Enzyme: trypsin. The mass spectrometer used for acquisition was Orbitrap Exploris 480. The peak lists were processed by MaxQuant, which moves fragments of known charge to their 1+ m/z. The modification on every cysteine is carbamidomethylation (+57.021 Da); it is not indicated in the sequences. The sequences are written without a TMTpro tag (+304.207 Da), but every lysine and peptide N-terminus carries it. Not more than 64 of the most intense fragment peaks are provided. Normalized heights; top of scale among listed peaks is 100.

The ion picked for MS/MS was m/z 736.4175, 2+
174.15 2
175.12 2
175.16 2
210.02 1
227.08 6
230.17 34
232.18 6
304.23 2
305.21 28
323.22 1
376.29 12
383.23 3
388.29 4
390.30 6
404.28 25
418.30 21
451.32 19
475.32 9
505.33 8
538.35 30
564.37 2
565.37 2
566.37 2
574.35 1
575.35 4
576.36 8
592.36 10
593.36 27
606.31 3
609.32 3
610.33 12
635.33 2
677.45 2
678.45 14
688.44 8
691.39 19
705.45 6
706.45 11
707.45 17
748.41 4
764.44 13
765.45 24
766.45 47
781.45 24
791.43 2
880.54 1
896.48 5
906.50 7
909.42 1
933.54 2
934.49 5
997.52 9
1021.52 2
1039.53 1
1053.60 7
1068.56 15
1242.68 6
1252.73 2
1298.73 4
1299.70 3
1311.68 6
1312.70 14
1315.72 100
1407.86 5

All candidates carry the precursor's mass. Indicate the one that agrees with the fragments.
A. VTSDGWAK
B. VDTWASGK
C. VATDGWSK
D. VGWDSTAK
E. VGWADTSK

C
Matches among the b and y ions: 8 for A, 4 for B, 12 for C, 4 for D and 6 for E.

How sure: highly likely
Peak annotations: 305.21 -> tag ion, 376.29 -> a(1), 404.28 -> b(1), 451.32 -> y(1), 475.32 -> b(2), 538.35 -> y(2), 691.39 -> b(4), 748.41 -> b(5), 781.45 -> y(4), 896.48 -> y(5), 906.50 -> a(6), 934.49 -> b(6), 997.52 -> y(6), 1021.52 -> b(7), 1068.56 -> y(7)